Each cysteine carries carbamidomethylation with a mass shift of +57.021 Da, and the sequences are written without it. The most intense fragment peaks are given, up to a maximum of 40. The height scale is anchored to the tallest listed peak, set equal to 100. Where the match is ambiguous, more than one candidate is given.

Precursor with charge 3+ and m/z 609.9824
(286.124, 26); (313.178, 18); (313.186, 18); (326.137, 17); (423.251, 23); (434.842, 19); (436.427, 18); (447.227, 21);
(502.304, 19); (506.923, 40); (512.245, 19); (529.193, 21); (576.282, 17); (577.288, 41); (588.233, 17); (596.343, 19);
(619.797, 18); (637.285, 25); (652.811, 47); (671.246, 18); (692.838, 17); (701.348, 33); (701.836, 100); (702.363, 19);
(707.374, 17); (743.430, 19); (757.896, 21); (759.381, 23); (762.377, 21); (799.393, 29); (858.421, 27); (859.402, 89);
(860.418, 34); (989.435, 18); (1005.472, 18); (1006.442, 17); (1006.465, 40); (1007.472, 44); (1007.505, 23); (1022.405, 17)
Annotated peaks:
576.282	y5
762.377	y7
859.402	y8
1006.465	y9
701.836	y13^2
313.186	b3
989.435	y9-NH3
692.838	y13-H2O^2
1007.472	y9 iso1
Candidates, best first:
#1 VVNLPADLFN(-nh3)SVMNVGR - 40%

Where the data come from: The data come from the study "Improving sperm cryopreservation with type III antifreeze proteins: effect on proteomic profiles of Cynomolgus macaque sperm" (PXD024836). The sample: organism: Macaca fascicularis; material: sperm. The sample was digested using trypsin. Tandem mass spectra were obtained on timsTOF Pro.